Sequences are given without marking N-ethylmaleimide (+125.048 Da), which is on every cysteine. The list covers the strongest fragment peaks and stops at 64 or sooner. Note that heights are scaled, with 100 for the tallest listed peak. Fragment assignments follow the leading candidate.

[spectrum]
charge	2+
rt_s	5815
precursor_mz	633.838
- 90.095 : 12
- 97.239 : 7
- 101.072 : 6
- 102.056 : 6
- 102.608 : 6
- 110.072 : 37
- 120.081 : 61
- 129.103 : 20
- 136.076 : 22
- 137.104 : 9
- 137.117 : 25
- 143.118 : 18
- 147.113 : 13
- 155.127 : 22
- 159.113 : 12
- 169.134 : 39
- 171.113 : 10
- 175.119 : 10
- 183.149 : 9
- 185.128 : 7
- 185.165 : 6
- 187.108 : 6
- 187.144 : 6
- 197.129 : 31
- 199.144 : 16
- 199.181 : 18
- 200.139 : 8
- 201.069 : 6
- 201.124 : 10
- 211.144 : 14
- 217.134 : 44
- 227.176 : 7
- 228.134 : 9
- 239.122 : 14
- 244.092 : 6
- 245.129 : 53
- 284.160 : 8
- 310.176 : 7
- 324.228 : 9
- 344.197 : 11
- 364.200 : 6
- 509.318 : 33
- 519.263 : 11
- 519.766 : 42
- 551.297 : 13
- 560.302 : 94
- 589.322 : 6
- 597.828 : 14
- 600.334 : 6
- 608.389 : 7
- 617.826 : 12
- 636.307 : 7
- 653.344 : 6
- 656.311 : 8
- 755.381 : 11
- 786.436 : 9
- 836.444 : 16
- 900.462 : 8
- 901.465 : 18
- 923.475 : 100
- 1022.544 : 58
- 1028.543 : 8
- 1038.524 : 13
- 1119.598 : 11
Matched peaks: 155.13 = y1 +K(+8), 509.32 = y5, 608.39 = y6 +V, 836.44 = y7 +C, 923.48 = y8 +S, 1022.54 = y9 +V, 1119.60 = y10 +P, 560.30 = y10++, 245.13 = b2 +FP, 344.20 = b3 +V, 137.12 = y1-H2O, 551.30 = y10-H2O++, 217.13 = a2, 159.11 = int. VS-CO, 169.13 = int. PV-CO, 187.11 = int. VS, 197.13 = int. PV, 284.16 = int. PVS, 120.08 = imm F
Peptide call: FPVSCVPTGVK(+8) 99%
PTMs: a heavy SILAC label on K11 | Matched intensity: 56% | Backbone bonds with an ion: 7 of 10 | Organism: Drosophila melanogaster | Residues whose order the peaks leave open: P7-V10

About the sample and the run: Sample origin: Drosophila melanogaster. Sample details: strain: S2R+; material: cells; silac mix: Hakai knockdown (heavy) vs lacZ control knockdown (light), forward. The protein sample was treated with trypsin for digestion. MS instrument: Q Exactive Plus | fragmentation: HCD.